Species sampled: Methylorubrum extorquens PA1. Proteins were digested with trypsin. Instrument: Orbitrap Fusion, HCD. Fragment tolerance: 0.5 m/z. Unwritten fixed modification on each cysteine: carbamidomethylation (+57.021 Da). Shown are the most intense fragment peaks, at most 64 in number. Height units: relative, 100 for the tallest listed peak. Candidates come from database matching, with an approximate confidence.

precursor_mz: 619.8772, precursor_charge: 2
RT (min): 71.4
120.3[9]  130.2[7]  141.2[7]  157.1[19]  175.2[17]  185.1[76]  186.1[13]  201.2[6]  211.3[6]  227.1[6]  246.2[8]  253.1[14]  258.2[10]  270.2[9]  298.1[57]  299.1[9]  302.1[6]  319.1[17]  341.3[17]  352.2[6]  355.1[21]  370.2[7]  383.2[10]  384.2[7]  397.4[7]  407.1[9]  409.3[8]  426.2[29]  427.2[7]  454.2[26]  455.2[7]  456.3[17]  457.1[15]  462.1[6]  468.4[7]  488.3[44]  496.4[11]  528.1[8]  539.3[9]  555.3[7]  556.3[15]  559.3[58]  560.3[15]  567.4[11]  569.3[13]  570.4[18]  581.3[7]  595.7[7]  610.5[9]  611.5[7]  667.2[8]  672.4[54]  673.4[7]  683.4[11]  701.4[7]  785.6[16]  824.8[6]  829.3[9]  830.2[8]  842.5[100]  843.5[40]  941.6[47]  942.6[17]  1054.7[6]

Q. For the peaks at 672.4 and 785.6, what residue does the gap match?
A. The gap is 113.2, which matches leucine or isoleucine (L/I), residue mass 113.1.

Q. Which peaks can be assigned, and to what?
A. 157.1 a2 or y1-H2O | 175.2 y1 | 185.1 b2 | 270.2 a3 | 298.1 b3 | 383.2 y3-H2O | 397.4 b4 | 426.2 a5 | 454.2 b5 | 455.2 b5 13C | 488.3 y4 | 528.1 y10^2 | 559.3 y5 | 560.3 y5 13C | 567.4 b6 | 672.4 y6 | 673.4 y6 13C | 785.6 y7 | 842.5 y8 | 843.5 y8 13C | 941.6 y9 | 942.6 y9 13C | 1054.7 y10

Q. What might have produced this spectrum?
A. ALIVGLIASPER
Chance of being right: 99%

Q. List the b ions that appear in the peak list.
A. b2, b3, b4, b5 and b6.

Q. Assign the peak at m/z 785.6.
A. Assignment for m/z 785.6: y7, i.e. the last 7 residues (LIASPER), charge 1+.